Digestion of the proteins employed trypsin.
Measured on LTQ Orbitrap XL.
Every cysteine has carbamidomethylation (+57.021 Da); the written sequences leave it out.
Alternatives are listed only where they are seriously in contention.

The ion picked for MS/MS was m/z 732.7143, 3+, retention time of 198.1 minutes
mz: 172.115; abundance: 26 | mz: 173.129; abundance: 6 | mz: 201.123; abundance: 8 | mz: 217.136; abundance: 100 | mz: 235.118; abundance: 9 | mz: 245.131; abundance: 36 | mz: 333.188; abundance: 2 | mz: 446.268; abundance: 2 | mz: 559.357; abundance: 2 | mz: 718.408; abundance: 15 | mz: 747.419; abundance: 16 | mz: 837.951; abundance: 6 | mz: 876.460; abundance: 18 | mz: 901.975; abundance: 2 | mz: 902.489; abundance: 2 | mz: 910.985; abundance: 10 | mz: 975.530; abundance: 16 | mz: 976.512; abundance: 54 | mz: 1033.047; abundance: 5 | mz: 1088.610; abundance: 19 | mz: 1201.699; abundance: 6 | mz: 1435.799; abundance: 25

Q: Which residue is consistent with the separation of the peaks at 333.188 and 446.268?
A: The distance between the peaks is 113.080, which fits the residue mass of leucine or isoleucine (L/I), 113.084.

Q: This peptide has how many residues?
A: 19 residues.

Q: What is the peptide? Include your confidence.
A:
* MLMEQQPHLLVEGMLISAR | almost certain, 99%

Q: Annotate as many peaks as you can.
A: 333.19 y3, 446.27 y4, 559.36 y5, 747.42 y7, 876.46 y8, 975.53 y9, 1088.61 y10, 1201.70 y11, 1435.80 y13, 718.41 y13++, 910.99 y16++, 976.51 y17++, 1033.05 y18++, 245.13 b2, 837.95 y15-NH3++, 901.98 y16-H2O++, 217.14 a2, 173.13 internal IS-CO, 201.12 internal IS, 235.12 internal PH

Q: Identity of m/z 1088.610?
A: Identity of m/z 1088.610: y10 - the last 10 residues (LVEGMLISAR), charge 1+.

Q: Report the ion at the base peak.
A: The annotation at m/z 217.136 is a2, which stands for the first 2 residues (ML), charge 1+, minus CO.

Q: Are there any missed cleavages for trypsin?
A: Zero.